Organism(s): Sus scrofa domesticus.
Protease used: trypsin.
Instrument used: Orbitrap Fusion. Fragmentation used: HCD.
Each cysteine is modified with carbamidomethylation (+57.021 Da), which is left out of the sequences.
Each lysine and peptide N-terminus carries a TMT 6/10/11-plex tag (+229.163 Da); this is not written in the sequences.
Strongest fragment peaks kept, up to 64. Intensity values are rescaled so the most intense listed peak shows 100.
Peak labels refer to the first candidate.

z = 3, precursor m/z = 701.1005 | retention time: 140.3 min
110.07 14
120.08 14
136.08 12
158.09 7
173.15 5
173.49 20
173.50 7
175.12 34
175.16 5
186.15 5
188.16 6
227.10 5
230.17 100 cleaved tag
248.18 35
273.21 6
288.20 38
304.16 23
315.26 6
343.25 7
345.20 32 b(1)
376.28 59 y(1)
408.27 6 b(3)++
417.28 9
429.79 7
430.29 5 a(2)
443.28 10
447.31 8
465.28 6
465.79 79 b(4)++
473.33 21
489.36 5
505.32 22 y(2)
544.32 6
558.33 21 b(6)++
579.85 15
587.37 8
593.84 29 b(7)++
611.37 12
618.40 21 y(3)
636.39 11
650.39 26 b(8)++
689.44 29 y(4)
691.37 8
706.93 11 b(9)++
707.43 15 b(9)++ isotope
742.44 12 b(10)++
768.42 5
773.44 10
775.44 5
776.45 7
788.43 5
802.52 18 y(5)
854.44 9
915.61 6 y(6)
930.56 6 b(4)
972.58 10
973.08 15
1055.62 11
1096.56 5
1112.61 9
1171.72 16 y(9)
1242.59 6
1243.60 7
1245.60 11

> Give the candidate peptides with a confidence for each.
{"DIKN[Deamidated]GQALLALEK": "99%"}